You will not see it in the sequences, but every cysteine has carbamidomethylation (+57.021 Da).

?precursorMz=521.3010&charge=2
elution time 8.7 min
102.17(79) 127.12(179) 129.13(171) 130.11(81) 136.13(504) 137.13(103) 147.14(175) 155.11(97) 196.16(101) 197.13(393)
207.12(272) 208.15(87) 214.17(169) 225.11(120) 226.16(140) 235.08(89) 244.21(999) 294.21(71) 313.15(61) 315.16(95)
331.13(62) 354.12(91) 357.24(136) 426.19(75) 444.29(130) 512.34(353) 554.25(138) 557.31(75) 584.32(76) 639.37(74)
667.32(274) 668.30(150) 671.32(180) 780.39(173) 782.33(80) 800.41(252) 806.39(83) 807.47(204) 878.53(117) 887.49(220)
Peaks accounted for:
m/z 147.14: y1+
m/z 244.21: y2+
m/z 357.24: y3+
m/z 584.32: y5+
m/z 671.32: y6+
m/z 800.41: y7+
m/z 129.13: y1-H2O+
m/z 226.16: y2-H2O+
m/z 782.33: y7-H2O+
m/z 225.11: b2-NH3+
m/z 354.12: b3-NH3+
m/z 554.25: b5-H2O+
m/z 667.32: b6-H2O+
m/z 780.39: b7-H2O+
m/z 878.53: b8-NH3+
m/z 214.17: a2+
m/z 512.34: precursor-H2O++
Ranked matches: {"QLESNLLPK": 0.99}
Modifications: none | Chemical formula: C46H80N12O15 | Theoretical neutral mass: 1040.5866 Da | Precursor mass error: +0.8 ppm | Explained intensity: 53% | Cleavages seen: 6 of 8 | Measured neutral mass: 1040.587 Da

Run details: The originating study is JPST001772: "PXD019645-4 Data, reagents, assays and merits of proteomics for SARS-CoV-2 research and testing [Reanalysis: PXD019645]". Spectral libraries for DIA and PRM assays of viral proteins were also generated. Cleaved with trypsin. Mass spectrometer: Orbitrap Fusion Lumos. The fragment scans are low resolution (about ±0.5 m/z).